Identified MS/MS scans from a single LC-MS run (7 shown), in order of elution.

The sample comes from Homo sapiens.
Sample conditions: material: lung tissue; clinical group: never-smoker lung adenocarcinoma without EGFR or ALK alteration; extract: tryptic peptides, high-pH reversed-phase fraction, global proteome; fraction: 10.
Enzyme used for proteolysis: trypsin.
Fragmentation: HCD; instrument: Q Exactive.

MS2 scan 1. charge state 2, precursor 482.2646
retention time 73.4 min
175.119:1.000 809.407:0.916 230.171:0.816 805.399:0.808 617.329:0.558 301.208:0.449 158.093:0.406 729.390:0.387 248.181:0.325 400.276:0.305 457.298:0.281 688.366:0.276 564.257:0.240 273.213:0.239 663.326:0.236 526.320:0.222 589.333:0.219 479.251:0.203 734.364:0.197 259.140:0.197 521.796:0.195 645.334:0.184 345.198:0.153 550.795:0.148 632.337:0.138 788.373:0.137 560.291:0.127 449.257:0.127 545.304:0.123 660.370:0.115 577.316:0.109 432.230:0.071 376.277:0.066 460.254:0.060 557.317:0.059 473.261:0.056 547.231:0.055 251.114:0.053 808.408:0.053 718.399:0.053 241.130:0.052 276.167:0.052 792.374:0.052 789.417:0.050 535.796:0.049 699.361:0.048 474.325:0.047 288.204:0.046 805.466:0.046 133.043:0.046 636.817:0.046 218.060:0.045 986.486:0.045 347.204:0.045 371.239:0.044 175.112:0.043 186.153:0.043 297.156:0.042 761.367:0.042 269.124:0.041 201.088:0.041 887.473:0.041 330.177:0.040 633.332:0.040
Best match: [TMT6plex]-AVGC[Carbamidomethyl]ATR [99%]
Theoretical neutral mass: 962.5170 Da
Backbone bonds with an ion: 6 of 6
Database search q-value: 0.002
Specificity: one end was not made by the enzyme
Order taken from the database: none
Marked peaks:
175.119:1.000[y1] 809.407:0.916[?] 230.171:0.816[intact tag] 805.399:0.808[?] 617.329:0.558[b4] 301.208:0.449[b1] 158.093:0.406[y1-NH3] 729.390:0.387[?] 248.181:0.325[?] 400.276:0.305[b2] 457.298:0.281[b3] 688.366:0.276[b5] 564.257:0.240[y5] 273.213:0.239[a1] 663.326:0.236[y6] 526.320:0.222[?] 589.333:0.219[a4] 479.251:0.203[?] 734.364:0.197[?] 259.140:0.197[y2-NH3] 521.796:0.195[?] 645.334:0.184[?] 345.198:0.153[?] 550.795:0.148[?] 632.337:0.138[?] 788.373:0.137[?] 560.291:0.127[?] 449.257:0.127[?] 545.304:0.123[?] 660.370:0.115[a5] 577.316:0.109[?] 432.230:0.071[?] 376.277:0.066[?] 460.254:0.060[?] 557.317:0.059[?] 473.261:0.056[parent-H2O^2] 547.231:0.055[y5-NH3] 251.114:0.053[?] 808.408:0.053[?] 718.399:0.053[?] 241.130:0.052[?] 276.167:0.052[y2] 792.374:0.052[?] 789.417:0.050[b6] 535.796:0.049[?] 699.361:0.048[?] 474.325:0.047[?] 288.204:0.046[?] 805.466:0.046[?] 133.043:0.046[Imm-C(cam)] 636.817:0.046[?] 218.060:0.045[?] 986.486:0.045[?] 347.204:0.045[y3] 371.239:0.044[?] 175.112:0.043[?] 186.153:0.043[?] 297.156:0.042[?] 761.367:0.042[?] 269.124:0.041[?] 201.088:0.041[?] 887.473:0.041[?] 330.177:0.040[y3-NH3] 633.332:0.040[?]

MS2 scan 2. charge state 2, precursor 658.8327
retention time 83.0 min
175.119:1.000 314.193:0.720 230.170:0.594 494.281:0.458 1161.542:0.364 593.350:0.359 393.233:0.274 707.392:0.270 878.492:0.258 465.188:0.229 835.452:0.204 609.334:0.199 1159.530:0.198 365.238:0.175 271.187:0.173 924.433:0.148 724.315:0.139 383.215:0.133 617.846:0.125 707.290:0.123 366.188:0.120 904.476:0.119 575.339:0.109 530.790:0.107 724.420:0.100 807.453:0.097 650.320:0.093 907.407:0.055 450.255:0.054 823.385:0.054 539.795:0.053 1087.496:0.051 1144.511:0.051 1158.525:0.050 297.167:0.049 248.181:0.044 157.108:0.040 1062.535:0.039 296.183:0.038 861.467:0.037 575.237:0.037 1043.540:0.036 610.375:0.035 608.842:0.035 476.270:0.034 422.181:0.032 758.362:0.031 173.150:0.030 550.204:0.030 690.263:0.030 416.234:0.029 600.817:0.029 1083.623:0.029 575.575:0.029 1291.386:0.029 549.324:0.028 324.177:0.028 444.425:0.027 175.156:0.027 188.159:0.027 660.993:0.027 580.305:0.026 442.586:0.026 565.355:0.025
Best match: [TMT6plex]-YTVNQC[Trioxidation]RR [90%]
Theoretical neutral mass: 1315.6506 Da
Backbone bonds with an ion: 6 of 7
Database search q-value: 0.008
Order taken from the database: C6-R7
Marked peaks:
175.119:1.000[y1] 314.193:0.720[y2-NH3] 230.170:0.594[intact tag] 494.281:0.458[b2] 1161.542:0.364[?] 593.350:0.359[b3] 393.233:0.274[b1] 707.392:0.270[b4] 878.492:0.258[?] 465.188:0.229[y3-NH3] 835.452:0.204[b5] 609.334:0.199[?] 1159.530:0.198[?] 365.238:0.175[a1] 271.187:0.173[?] 924.433:0.148[y7] 724.315:0.139[y5] 383.215:0.133[?] 617.846:0.125[?] 707.290:0.123[y5-NH3] 366.188:0.120[?] 904.476:0.119[?] 575.339:0.109[b3-H2O] 530.790:0.107[?] 724.420:0.100[?] 807.453:0.097[a5] 650.320:0.093[parent-NH3^2] 907.407:0.055[y7-NH3] 450.255:0.054[?] 823.385:0.054[y6] 539.795:0.053[?] 1087.496:0.051[?] 1144.511:0.051[?] 1158.525:0.050[?] 297.167:0.049[?] 248.181:0.044[?] 157.108:0.040[y1-H2O] 1062.535:0.039[?] 296.183:0.038[?] 861.467:0.037[?] 575.237:0.037[?] 1043.540:0.036[?] 610.375:0.035[?] 608.842:0.035[?] 476.270:0.034[b2-H2O] 422.181:0.032[?] 758.362:0.031[?] 173.150:0.030[?] 550.204:0.030[NQC[Trioxidation]R internal] 690.263:0.030[?] 416.234:0.029[?] 600.817:0.029[?] 1083.623:0.029[?] 575.575:0.029[?] 1291.386:0.029[?] 549.324:0.028[?] 324.177:0.028[?] 444.425:0.027[?] 175.156:0.027[?] 188.159:0.027[?] 660.993:0.027[?] 580.305:0.026[?] 442.586:0.026[?] 565.355:0.025[a3]

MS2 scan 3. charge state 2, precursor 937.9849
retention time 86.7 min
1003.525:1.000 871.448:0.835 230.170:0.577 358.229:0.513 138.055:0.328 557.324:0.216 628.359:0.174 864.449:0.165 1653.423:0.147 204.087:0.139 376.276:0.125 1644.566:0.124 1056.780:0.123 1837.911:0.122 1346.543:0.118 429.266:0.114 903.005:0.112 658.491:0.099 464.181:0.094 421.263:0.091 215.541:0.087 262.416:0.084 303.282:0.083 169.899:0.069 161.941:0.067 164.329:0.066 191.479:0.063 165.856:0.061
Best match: [TMT6plex]-QAQAAGDPQGSEEK[TMT6plex] via the M+1 peak [90%]
Theoretical neutral mass: 1872.9583 Da
Backbone bonds with an ion: 6 of 13
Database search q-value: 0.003
Order taken from the database: A5-D7, P8-E13
Marked peaks:
1003.525:1.000[y7] 871.448:0.835[b7] 230.170:0.577[intact tag] 358.229:0.513[b1] 138.055:0.328[?] 557.324:0.216[b3] 628.359:0.174[b4] 864.449:0.165[?] 1653.423:0.147[?] 204.087:0.139[?] 376.276:0.125[y1] 1644.566:0.124[?] 1056.780:0.123[?] 1837.911:0.122[?] 1346.543:0.118[?] 429.266:0.114[b2] 903.005:0.112[?] 658.491:0.099[?] 464.181:0.094[?] 421.263:0.091[?] 215.541:0.087[?] 262.416:0.084[?] 303.282:0.083[?] 169.899:0.069[?] 161.941:0.067[?] 164.329:0.066[?] 191.479:0.063[?] 165.856:0.061[?]

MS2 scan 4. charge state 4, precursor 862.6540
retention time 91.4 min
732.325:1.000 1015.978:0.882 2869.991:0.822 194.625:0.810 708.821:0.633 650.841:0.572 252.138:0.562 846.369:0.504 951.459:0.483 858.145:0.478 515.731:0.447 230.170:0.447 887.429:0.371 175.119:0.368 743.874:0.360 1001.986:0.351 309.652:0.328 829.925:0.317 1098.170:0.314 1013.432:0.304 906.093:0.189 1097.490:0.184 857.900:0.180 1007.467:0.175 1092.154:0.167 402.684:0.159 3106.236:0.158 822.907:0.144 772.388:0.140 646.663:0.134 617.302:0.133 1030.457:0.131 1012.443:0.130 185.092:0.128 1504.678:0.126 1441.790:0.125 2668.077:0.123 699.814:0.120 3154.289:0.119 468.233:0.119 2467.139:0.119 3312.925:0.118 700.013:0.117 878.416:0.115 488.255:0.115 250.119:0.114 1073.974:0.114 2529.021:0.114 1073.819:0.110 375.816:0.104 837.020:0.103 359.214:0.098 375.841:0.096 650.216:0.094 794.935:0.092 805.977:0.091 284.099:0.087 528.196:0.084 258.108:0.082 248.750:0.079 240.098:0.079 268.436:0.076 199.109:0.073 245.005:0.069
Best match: [TMT6plex]-EEEDNPK[TMT6plex]GEGTEQEPSTTPEADDDGRR via the M+1 peak [99%]
Theoretical neutral mass: 3445.5759 Da
Backbone bonds with an ion: 18 of 26
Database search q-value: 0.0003
Order taken from the database: P6-K7, G8-E9, P15-T18, P19-E20, A21-D22, G25-R26
Marked peaks:
732.325:1.000[b4] 1015.978:0.882[b14^2] 2869.991:0.822[?] 194.625:0.810[y3^2] 708.821:0.633[y13^2] 650.841:0.572[b7^2] 252.138:0.562[y4^2] 846.369:0.504[b5] 951.459:0.483[b13^2] 858.145:0.478[parent-NH3^4] 515.731:0.447[y9^2] 230.170:0.447[intact tag] 887.429:0.371[b12^2] 175.119:0.368[y1] 743.874:0.360[b9^2] 1001.986:0.351[?] 309.652:0.328[y5^2] 829.925:0.317[?] 1098.170:0.314[?] 1013.432:0.304[y9-NH3] 906.093:0.189[?] 1097.490:0.184[?] 857.900:0.180[parent-H2O^4] 1007.467:0.175[b14-NH3^2] 1092.154:0.167[?] 402.684:0.159[y7^2] 3106.236:0.158[?] 822.907:0.144[b11^2] 772.388:0.140[b10^2] 646.663:0.134[?] 617.302:0.133[b3] 1030.457:0.131[y9] 1012.443:0.130[y9-H2O] 185.092:0.128[PS internal] 1504.678:0.126[?] 1441.790:0.125[?] 2668.077:0.123[?] 699.814:0.120[y13-H2O^2] 3154.289:0.119[?] 468.233:0.119[?] 2467.139:0.119[?] 3312.925:0.118[?] 700.013:0.117[?] 878.416:0.115[?] 488.255:0.115[b2] 250.119:0.114[?] 1073.974:0.114[?] 2529.021:0.114[?] 1073.819:0.110[?] 375.816:0.104[?] 837.020:0.103[?] 359.214:0.098[b1] 375.841:0.096[?] 650.216:0.094[?] 794.935:0.092[?] 805.977:0.091[?] 284.099:0.087[?] 528.196:0.084[PEADD internal] 258.108:0.082[EQ internal] 248.750:0.079[?] 240.098:0.079[EQ-H2O internal] 268.436:0.076[?] 199.109:0.073[TP internal] 245.005:0.069[?]

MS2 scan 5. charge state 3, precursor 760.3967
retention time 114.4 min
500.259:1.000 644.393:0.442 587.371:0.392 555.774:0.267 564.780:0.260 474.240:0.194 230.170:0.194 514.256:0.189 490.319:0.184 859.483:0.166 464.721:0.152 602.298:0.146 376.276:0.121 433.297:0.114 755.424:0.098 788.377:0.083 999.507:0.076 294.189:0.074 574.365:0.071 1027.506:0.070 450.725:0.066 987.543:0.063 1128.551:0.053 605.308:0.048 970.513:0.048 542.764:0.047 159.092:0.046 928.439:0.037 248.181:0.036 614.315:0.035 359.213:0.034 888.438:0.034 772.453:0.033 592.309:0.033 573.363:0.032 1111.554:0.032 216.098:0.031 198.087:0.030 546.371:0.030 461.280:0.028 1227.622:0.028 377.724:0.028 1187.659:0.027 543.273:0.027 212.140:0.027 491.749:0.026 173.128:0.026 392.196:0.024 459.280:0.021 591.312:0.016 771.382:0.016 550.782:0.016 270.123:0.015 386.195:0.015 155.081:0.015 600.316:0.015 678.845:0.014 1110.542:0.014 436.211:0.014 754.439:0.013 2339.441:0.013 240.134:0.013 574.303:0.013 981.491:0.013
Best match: [TMT6plex]-EDQWM[Oxidation]GVTVQSQGPGGK[TMT6plex] via the M+1 peak [90%]
Theoretical neutral mass: 2277.1465 Da
Backbone bonds with an ion: 13 of 16
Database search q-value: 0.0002
Order taken from the database: M5-V7, T8-V9
Marked peaks:
500.259:1.000[?] 644.393:0.442[y5] 587.371:0.392[y4] 555.774:0.267[?] 564.780:0.260[?] 474.240:0.194[b2] 230.170:0.194[intact tag] 514.256:0.189[?] 490.319:0.184[y3] 859.483:0.166[y7] 464.721:0.152[?] 602.298:0.146[b3] 376.276:0.121[y1] 433.297:0.114[y2] 755.424:0.098[y6-NH3] 788.377:0.083[b4] 999.507:0.076[?] 294.189:0.074[y4^2] 574.365:0.071[?] 1027.506:0.070[b7-CH4SO] 450.725:0.066[?] 987.543:0.063[y8] 1128.551:0.053[b8-CH4SO] 605.308:0.048[?] 970.513:0.048[y8-NH3] 542.764:0.047[?] 159.092:0.046[Imm-W] 928.439:0.037[b6-CH4SO] 248.181:0.036[?] 614.315:0.035[?] 359.213:0.034[b1] 888.438:0.034[?] 772.453:0.033[y6] 592.309:0.033[?] 573.363:0.032[?] 1111.554:0.032[?] 216.098:0.031[QS internal] 198.087:0.030[QS-H2O internal] 546.371:0.030[?] 461.280:0.028[?] 1227.622:0.028[b9-CH4SO] 377.724:0.028[?] 1187.659:0.027[y10] 543.273:0.027[?] 212.140:0.027[?] 491.749:0.026[?] 173.128:0.026[?] 392.196:0.024[?] 459.280:0.021[?] 591.312:0.016[?] 771.382:0.016[?] 550.782:0.016[?] 270.123:0.015[?] 386.195:0.015[?] 155.081:0.015[GP internal] 600.316:0.015[?] 678.845:0.014[?] 1110.542:0.014[?] 436.211:0.014[?] 754.439:0.013[?] 2339.441:0.013[?] 240.134:0.013[?] 574.303:0.013[a3] 981.491:0.013[?]

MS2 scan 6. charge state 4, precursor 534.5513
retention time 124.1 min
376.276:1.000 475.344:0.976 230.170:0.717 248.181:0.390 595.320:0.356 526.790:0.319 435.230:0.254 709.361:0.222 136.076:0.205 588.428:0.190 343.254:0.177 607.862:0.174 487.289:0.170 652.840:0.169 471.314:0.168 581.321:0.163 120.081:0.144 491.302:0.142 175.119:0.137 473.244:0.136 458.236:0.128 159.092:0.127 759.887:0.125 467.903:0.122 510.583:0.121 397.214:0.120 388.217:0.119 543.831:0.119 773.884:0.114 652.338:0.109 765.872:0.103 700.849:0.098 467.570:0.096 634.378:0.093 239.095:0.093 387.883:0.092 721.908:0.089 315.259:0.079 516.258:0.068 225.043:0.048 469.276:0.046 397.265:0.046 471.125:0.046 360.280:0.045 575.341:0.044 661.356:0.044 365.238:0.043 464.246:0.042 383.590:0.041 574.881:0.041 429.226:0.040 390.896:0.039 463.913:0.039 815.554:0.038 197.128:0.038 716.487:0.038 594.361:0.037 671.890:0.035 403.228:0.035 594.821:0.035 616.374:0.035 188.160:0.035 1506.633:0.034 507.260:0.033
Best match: [TMT6plex]-LQYFRDHNNEIVK[TMT6plex] via the M+1 peak [99%]
Theoretical neutral mass: 2133.1737 Da
Backbone bonds with an ion: 11 of 12
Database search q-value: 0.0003
Order taken from the database: F4-R5
Marked peaks:
376.276:1.000[y1] 475.344:0.976[y2] 230.170:0.717[intact tag] 248.181:0.390[?] 595.320:0.356[b7^2] 526.790:0.319[b6^2] 435.230:0.254[b8^3] 709.361:0.222[b9^2] 136.076:0.205[Imm-Y] 588.428:0.190[y3] 343.254:0.177[b1] 607.862:0.174[?] 487.289:0.170[?] 652.840:0.169[b8^2 13C] 471.314:0.168[b2] 581.321:0.163[?] 120.081:0.144[Imm-F] 491.302:0.142[?] 175.119:0.137[?] 473.244:0.136[b9^3] 458.236:0.128[?] 159.092:0.127[?] 759.887:0.125[?] 467.903:0.122[?] 510.583:0.121[?] 397.214:0.120[b7^3] 388.217:0.119[?] 543.831:0.119[?] 773.884:0.114[b10^2] 652.338:0.109[b8^2] 765.872:0.103[?] 700.849:0.098[b9-NH3^2] 467.570:0.096[?] 634.378:0.093[b3] 239.095:0.093[?] 387.883:0.092[?] 721.908:0.089[?] 315.259:0.079[a1] 516.258:0.068[b10^3] 225.043:0.048[?] 469.276:0.046[b5^2] 397.265:0.046[?] 471.125:0.046[?] 360.280:0.045[?] 575.341:0.044[?] 661.356:0.044[?] 365.238:0.043[?] 464.246:0.042[?] 383.590:0.041[?] 574.881:0.041[?] 429.226:0.040[?] 390.896:0.039[?] 463.913:0.039[?] 815.554:0.038[?] 197.128:0.038[?] 716.487:0.038[?] 594.361:0.037[?] 671.890:0.035[?] 403.228:0.035[?] 594.821:0.035[?] 616.374:0.035[?] 188.160:0.035[?] 1506.633:0.034[?] 507.260:0.033[?]

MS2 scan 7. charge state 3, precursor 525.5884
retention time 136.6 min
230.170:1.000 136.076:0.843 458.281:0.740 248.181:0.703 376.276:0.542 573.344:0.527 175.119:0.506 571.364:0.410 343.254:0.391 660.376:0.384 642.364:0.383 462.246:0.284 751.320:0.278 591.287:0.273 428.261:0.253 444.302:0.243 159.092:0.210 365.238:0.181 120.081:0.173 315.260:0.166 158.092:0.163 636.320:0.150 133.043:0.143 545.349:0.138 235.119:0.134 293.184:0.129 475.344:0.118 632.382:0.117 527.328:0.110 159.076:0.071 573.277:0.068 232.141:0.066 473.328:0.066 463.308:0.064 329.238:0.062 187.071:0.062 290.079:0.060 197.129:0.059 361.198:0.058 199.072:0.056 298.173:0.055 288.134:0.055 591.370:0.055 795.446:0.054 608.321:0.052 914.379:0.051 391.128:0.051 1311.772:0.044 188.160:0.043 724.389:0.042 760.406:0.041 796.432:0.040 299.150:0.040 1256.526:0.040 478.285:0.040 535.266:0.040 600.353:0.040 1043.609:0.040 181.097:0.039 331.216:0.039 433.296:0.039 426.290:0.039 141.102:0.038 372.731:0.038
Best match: [TMT6plex]-LTESYC[Carbamidomethyl]ETWR via the M+1 peak [99%]
Theoretical neutral mass: 1572.7445 Da
Backbone bonds with an ion: 9 of 9
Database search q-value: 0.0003
Order taken from the database: none
Marked peaks:
230.170:1.000[intact tag] 136.076:0.843[Imm-Y] 458.281:0.740[?] 248.181:0.703[?] 376.276:0.542[?] 573.344:0.527[b3] 175.119:0.506[y1] 571.364:0.410[?] 343.254:0.391[b1] 660.376:0.384[b4] 642.364:0.383[b4-H2O] 462.246:0.284[y3] 751.320:0.278[y5] 591.287:0.273[y4] 428.261:0.253[?] 444.302:0.243[b2] 159.092:0.210[Imm-W] 365.238:0.181[?] 120.081:0.173[?] 315.260:0.166[a1] 158.092:0.163[y1-NH3] 636.320:0.150[?] 133.043:0.143[Imm-C(cam)] 545.349:0.138[a3] 235.119:0.134[?] 293.184:0.129[?] 475.344:0.118[?] 632.382:0.117[a4] 527.328:0.110[?] 159.076:0.071[?] 573.277:0.068[y4-H2O] 232.141:0.066[?] 473.328:0.066[?] 463.308:0.064[?] 329.238:0.062[?] 187.071:0.062[?] 290.079:0.060[C[Carbamidomethyl]E internal] 197.129:0.059[?] 361.198:0.058[y2] 199.072:0.056[?] 298.173:0.055[?] 288.134:0.055[TW internal] 591.370:0.055[?] 795.446:0.054[?] 608.321:0.052[?] 914.379:0.051[y6] 391.128:0.051[C[Carbamidomethyl]ET internal] 1311.772:0.044[?] 188.160:0.043[?] 724.389:0.042[?] 760.406:0.041[?] 796.432:0.040[?] 299.150:0.040[?] 1256.526:0.040[?] 478.285:0.040[?] 535.266:0.040[?] 600.353:0.040[?] 1043.609:0.040[?] 181.097:0.039[?] 331.216:0.039[?] 433.296:0.039[?] 426.290:0.039[b2-H2O] 141.102:0.038[?] 372.731:0.038[?]